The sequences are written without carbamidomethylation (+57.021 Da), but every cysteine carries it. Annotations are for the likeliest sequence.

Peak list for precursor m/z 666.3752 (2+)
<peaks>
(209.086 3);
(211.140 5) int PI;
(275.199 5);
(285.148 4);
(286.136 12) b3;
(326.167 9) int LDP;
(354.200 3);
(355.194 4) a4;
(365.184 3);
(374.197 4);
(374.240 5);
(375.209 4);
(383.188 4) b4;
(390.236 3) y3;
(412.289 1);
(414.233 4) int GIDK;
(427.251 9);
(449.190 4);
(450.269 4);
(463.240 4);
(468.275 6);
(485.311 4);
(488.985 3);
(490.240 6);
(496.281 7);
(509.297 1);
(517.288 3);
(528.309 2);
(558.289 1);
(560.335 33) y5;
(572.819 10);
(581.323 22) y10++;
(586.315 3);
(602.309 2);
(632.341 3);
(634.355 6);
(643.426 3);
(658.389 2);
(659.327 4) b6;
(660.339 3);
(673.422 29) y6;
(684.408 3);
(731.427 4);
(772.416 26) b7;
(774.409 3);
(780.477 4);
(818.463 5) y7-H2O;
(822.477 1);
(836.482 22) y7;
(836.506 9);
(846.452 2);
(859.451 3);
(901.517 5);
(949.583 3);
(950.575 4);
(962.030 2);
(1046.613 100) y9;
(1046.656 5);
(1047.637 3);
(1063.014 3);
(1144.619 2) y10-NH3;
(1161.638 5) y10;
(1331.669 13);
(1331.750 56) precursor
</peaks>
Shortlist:
1) GLDPIYLGIDKK (99%)
Formula: C62H102N14O18; Calculated monoisotopic mass: 1330.7497 Da; Backbone bonds with an ion: 7 of 11; Measured neutral mass: 1330.736 Da; Termini: one end was not made by the enzyme; Stretches of unproven order: G1-L2, G8-I9, D10-K12

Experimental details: The protein sample was treated with trypsin for digestion.